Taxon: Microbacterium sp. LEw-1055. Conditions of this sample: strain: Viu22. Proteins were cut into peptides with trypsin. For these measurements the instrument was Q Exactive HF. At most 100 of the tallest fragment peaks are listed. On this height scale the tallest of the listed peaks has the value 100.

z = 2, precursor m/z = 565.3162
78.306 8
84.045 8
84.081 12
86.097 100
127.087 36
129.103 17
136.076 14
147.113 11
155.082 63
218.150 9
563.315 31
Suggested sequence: GPLEGIPFTAK, 0.90
Modified residues: none
Molecular formula: C53H84N12O15
Precursor error: -0.1 ppm
Bond coverage: 4 of 10
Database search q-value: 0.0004
Neutral mass: 1128.618 Da
Stretches of unproven order: G1-P2, L3-I6, P7-T9
Labelled peaks: y1 = 147.113, y2 = 218.150, y5 = 563.315, b2 = 155.082, y1-H2O = 129.103, a2 = 127.087, E-H2O immonium = 84.045, K-NH3 immonium = 84.081, L/I immonium = 86.097